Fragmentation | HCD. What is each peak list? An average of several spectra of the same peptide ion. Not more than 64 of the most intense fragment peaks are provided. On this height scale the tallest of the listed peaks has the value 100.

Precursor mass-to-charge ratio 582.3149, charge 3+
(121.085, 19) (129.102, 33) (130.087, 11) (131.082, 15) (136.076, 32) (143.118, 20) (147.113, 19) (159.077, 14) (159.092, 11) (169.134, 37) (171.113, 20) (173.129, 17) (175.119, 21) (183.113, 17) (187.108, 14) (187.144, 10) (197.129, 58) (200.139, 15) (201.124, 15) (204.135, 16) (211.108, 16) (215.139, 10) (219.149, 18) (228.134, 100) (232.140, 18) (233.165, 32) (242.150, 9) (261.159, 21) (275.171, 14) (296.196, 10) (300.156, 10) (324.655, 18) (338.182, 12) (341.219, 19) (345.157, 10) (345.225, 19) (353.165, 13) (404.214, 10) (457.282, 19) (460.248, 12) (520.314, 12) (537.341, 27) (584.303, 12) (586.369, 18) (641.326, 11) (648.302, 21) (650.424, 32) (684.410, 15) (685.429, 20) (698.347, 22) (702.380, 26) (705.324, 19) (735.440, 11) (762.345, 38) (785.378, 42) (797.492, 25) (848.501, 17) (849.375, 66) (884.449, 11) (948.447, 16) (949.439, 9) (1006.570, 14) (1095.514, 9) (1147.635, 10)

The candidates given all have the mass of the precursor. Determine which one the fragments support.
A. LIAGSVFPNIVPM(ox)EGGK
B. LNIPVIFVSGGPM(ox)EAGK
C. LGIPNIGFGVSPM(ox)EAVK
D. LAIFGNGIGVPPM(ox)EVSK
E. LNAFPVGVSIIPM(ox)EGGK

Best fit: B
b and y ions that find a matching peak: 4 for A, 17 for B, 2 for C, 1 for D and 5 for E.

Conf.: 99%
Annotated peaks: 129.10 -> y1-H2O; 130.09 -> y1-NH3; 147.11 -> y1; 169.13 -> internal-PV-CO; 187.11 -> y2-NH3; 197.13 -> internal-PV; 200.14 -> a2; 204.14 -> y2; 211.11 -> b2-NH3; 228.13 -> b2; 233.17 -> internal-IF-CO; 261.16 -> internal-IF; 275.17 -> y3; 324.66 -> y6++; 341.22 -> b3; 353.17 -> y7++; 404.21 -> y4; 457.28 -> internal-PVIF; 520.31 -> b5-NH3; 537.34 -> b5; 584.30 -> y6-CH4SO; 641.33 -> y7-CH4SO; 648.30 -> y6; 650.42 -> b6; 698.35 -> y8-CH4SO; 705.32 -> y7; 762.35 -> y8; 785.38 -> y9-CH4SO; 797.49 -> b7; 849.38 -> y9; 884.45 -> y10-CH4SO; 948.45 -> y10; 949.44 -> y10 isotope; 1095.51 -> y11